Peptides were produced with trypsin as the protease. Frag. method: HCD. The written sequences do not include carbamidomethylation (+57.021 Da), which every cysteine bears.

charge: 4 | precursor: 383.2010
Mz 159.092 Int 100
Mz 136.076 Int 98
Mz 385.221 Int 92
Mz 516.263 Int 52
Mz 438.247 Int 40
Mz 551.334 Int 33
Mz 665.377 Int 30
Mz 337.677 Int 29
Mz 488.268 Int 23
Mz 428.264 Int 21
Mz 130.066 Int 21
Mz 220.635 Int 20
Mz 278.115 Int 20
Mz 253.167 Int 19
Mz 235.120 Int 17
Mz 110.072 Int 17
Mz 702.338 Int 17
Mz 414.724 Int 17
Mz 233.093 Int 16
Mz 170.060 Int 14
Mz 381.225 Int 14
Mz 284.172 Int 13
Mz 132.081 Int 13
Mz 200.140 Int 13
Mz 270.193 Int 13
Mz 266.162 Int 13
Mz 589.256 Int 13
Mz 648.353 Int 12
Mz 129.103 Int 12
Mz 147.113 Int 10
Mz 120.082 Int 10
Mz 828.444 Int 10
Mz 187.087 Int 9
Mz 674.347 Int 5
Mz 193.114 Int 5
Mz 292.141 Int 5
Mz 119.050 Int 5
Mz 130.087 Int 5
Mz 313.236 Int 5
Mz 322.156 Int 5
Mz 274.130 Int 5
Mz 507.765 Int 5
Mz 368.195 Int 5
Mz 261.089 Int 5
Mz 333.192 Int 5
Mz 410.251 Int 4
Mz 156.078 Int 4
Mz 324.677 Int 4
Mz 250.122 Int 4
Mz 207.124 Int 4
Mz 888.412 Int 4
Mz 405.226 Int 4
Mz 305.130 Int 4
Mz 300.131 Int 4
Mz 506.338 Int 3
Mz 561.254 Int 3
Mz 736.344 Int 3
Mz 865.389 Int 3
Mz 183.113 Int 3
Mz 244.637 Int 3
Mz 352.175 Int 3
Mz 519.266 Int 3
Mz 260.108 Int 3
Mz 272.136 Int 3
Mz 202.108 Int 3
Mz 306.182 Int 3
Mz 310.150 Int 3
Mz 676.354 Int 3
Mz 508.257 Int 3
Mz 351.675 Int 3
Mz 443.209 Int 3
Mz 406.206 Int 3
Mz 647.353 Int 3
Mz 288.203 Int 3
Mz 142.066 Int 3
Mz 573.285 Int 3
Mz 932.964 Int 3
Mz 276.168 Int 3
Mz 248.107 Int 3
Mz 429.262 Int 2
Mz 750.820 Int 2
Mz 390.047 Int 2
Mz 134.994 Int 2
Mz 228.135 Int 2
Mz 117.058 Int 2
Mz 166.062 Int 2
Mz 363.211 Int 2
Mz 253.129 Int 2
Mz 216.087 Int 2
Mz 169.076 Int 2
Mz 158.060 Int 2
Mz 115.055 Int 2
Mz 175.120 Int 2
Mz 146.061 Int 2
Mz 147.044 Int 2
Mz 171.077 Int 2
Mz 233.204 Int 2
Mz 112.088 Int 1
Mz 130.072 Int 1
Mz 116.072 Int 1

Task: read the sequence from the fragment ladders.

Precursor: m/z 383.2010; charge: 4+; neutral mass: 1528.775 Da.

For the y series, read from the C-terminus and start from water plus a proton (19.018):
y1 147.113: +128.095 = K
y2 284.172: +137.059 = H
y3 381.225: +97.053 = P
y4 438.247: +57.022 = G
y5 551.334: +113.087 = L/I
y6 665.377: +114.043 = N
y7 828.444: +163.067 = Y
The last y ion falls 701.34 short of MH+, which corresponds to residues left unassigned

b series (read from the N-terminus; start 1.007, a proton):
b2 270.193: +269.186 = a gap (could be L/I + R, in either order)
b3 385.221: +115.028 = D
b4 516.263: +131.042 = M
b5 702.338: +186.075 = W

From these steps alone: <gap 269.186>DMWYNLGPHK. Read L as L or I.

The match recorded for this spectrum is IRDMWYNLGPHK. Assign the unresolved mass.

269.186 = IR (calculated 269.185)
Its calculated mass is 1528.761 Da, and the precursor gives 1528.775.

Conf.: 0.99
Matched peaks: 110.072: Imm-H; 112.088: Imm-R-NH3; 129.103: y1-H2O; 130.087: y1-NH3; 136.076: Imm-Y; 147.113: y1; 159.092: Imm-W; 193.114: b3^2; 200.140: int. NL-CO; 207.124: int. PH-CO; 228.135: int. NL; 235.120: int. PH; 250.122: b4-NH3^2; 253.167: b2-NH3; 266.162: y2-H2O; 270.193: b2; 272.136: int. RD; 276.168: y5^2; 278.115: int. YN; 284.172: y2; 292.141: int. GPH; 324.677: y6-NH3^2; 333.192: y6^2; 351.675: b5^2; 368.195: b3-NH3; 381.225: y3; 385.221: b3; 405.226: int. LGPH; 406.206: y7-NH3^2; 414.724: y7^2; 438.247: y4; 488.268: a4; 507.765: y8^2; 516.263: b4; 551.334: y5; 573.285: y9^2; 589.256: int. RDMW; 648.353: y6-NH3; 665.377: y6; 674.347: a5; 702.338: b5; 828.444: y7